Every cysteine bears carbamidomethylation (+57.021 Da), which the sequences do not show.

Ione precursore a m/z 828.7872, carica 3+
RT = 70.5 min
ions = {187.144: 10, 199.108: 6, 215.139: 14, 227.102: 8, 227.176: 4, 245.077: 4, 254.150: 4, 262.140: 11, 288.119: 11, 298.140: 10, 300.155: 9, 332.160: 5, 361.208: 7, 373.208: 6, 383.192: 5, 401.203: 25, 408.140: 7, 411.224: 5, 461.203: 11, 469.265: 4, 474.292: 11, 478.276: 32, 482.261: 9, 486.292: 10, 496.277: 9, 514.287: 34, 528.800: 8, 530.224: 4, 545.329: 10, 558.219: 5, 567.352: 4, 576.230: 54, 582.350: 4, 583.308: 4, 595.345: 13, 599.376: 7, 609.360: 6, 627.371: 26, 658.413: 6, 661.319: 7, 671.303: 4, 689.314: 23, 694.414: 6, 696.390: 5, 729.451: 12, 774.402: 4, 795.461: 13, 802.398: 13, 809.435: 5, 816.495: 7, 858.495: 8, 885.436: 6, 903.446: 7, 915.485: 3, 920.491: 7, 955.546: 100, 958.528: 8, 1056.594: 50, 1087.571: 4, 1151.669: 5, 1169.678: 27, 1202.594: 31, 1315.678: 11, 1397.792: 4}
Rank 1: ITGEILPAYEDILTPEALALVDK
Estimated confidence: 99%
PTMs: none; Precursor mass error: -0.5 ppm; Cleavages seen: 18 of 22; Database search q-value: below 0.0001; Protein match: Malate synthase (aceB, Q0K9K7); Residues: 11-33; Organism: Cupriavidus necator; Residues the ladder does not order: I1-T2, G3-E4, P7-A8, D22-K23
Assignments: 955.546 y9, 576.230 int PAYED, 1056.594 y10, 514.287 b5, 478.276 y9²⁺, 1202.594 b11, 1169.678 y11, 627.371 b6, 401.203 b4, 689.314 int PAYEDI, 215.139 b2, 795.461 b8, 595.345 int PEALAL, 729.451 y7, 288.119 int TGE, 1315.678 b12, 474.292 y4, 262.140 y2, 461.203 int PAYE, 545.329 y5, 298.140 int PEA, 187.144 a2, 486.292 a5, 496.277 b5-H2O, 300.155 int GEI, 482.261 int PEALA, 858.495 y8, 528.800 y10²⁺, 227.102 int PE, 958.528 b9, 361.208 y3, 408.140 int YED, 599.376 a6, 920.491 y17-H2O²⁺, 199.108 int TP, 658.413 y6, 373.208 a4, 609.360 b6-H2O, 411.224 int PEAL, 1151.669 y11-H2O, 383.192 b4-H2O, 332.160 int PAY, 254.150 b3-H2O, 227.176 int IL, 1397.792 y13, 245.077 int ED, 1087.571 b10

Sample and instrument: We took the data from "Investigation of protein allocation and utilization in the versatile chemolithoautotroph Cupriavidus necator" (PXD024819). Organism: Cupriavidus necator H16. The sample: strain: H16 (DSM 428); genome: GCA_000009285.2; material: whole cells; setting: chemostat steady state; medium: minimal medium, ammonium limitation (fructose carbon source); dilution rate: 0.20 per hour. The proteins were cleaved with trypsin. Measured on Q Exactive HF (HCD).